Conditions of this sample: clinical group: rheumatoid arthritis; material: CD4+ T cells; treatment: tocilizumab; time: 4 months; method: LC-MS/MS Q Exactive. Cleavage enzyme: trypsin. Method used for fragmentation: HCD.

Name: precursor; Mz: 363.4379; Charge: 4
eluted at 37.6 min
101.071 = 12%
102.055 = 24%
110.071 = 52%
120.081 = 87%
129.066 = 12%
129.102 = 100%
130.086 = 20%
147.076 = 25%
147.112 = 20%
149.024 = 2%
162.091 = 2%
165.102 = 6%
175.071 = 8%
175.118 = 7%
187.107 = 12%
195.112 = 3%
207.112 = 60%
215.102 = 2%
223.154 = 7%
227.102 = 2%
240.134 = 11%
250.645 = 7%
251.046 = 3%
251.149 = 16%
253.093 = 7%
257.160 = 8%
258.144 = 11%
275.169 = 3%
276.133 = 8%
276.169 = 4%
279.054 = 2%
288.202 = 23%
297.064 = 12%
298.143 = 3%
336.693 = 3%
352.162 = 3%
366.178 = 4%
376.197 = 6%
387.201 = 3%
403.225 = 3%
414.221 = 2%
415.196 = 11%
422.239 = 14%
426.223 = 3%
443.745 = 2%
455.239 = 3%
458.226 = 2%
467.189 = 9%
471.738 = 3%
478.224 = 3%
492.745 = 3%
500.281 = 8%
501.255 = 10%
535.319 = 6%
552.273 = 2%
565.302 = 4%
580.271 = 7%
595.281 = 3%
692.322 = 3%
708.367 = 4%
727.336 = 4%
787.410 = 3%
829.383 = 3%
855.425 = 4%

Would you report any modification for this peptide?
No.

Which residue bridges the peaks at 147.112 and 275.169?
The peaks are 128.057 apart, matching glutamine (Q) with residue mass 128.059.

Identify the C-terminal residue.
That is lysine (K).

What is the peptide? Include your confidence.
SSFKDVDHLFQK
Match confidence: 0.99

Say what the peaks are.
147.112	y1
275.169	y2
422.239	y3
535.319	y4
336.693	y5++
787.410	y6
443.745	y7++
501.255	y8++
565.302	y9++
426.223	y10+++
455.239	y11+++
175.071	b2
129.102	y1-H2O
130.086	y1-NH3
257.160	y2-H2O
258.144	y2-NH3
492.745	y8-NH3++
580.271	b10-NH3++
147.076	a2
352.162	int VDH
366.178	int DHL
458.226	int KDVD
467.189	int DVDH
101.071	immonium Q
110.071	immonium H
120.081	immonium F